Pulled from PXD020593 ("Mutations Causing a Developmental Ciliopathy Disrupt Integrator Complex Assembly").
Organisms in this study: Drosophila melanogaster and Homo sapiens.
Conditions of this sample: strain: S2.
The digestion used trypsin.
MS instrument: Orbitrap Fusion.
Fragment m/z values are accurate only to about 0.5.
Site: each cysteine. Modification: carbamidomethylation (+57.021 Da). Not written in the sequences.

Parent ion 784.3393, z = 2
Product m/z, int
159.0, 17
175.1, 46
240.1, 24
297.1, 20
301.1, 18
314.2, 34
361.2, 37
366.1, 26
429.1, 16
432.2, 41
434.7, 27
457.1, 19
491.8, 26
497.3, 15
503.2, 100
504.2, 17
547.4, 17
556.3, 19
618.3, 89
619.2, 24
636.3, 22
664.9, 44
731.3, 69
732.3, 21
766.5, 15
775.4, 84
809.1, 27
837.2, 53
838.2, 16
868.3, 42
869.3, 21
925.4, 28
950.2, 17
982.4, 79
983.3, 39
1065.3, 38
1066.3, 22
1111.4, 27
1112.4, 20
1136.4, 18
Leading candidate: (pyro)-QQGCEGGHLDAAWR - 0.99
Mods: cyclisation to pyroglutamate on the N-terminus
Calculated mass: 1566.6634 Da
Backbone bonds with an ion: 12 of 13
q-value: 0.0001
Neutral mass: 1566.664 Da
Annotation: 159.0: imm. W; 175.1: y1; 240.1: b2; 297.1: b3; 361.2: y2; 429.1: a4; 432.2: y3; 434.7: y7(2+); 457.1: b4; 491.8: y9(2+); 503.2: y4; 504.2: y4 M+1; 547.4: y10-18(2+); 556.3: y10(2+); 618.3: y5; 619.2: y5 M+1; 636.3: y11(2+); 664.9: y12(2+); 731.3: y6; 732.3: y6 M+1; 775.4: prec-18(2+); 837.2: b8; 838.2: b8 M+1; 868.3: y7; 869.3: y7 M+1; 925.4: y8; 950.2: b9; 982.4: y9; 983.3: y9 M+1; 1065.3: b10; 1066.3: b10 M+1; 1111.4: y10; 1112.4: y10 M+1; 1136.4: b11